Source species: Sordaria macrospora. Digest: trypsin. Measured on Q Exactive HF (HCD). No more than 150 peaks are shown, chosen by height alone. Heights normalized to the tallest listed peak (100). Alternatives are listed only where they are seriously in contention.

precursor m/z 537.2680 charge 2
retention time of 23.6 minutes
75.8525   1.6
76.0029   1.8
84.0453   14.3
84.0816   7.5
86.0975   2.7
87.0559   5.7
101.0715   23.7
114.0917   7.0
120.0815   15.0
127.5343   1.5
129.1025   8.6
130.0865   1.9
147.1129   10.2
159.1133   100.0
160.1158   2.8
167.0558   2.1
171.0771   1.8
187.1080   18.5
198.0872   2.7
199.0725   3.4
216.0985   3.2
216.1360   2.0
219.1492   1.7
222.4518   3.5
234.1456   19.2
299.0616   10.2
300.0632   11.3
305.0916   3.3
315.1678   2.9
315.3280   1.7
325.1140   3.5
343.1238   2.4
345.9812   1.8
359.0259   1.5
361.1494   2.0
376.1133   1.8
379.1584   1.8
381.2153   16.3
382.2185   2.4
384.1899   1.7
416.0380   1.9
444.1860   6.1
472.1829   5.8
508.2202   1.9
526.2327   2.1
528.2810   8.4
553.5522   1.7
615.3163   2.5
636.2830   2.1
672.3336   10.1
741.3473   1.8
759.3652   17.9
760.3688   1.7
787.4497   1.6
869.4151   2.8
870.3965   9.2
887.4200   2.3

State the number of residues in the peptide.
It contains 10 residues.

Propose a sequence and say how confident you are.
SVQSGSFFSK (secure, 99%)

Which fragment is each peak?
84.0453 Q-NH3 immonium, 84.0816 K-NH3 immonium, 101.0715 Q immonium, 120.0815 F immonium, 129.1025 y1-H2O, 130.0865 y1-NH3, 147.1129 y1, 159.1133 a2, 160.1158 a2 M+1, 187.1080 b2, 198.0872 QS-H2O internal, 216.0985 QS internal, 216.1360 y2-H2O, 234.1456 y2, 315.1678 b3, 379.1584 SGSF internal, 381.2153 y3, 382.2185 y3 M+1, 384.1899 b4-H2O, 528.2810 y4, 615.3163 y5, 672.3336 y6, 741.3473 y7-H2O, 759.3652 y7, 760.3688 y7 M+1, 869.4151 y8-H2O, 870.3965 y8-NH3, 887.4200 y8

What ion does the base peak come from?
What appears at m/z 159.1133 is a2, namely the first 2 residues (SV), charge 1+, minus CO.

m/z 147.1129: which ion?
The peak at m/z 147.1129 is the ion y1, which here means the last residue (K), charge 1+.

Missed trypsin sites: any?
None present.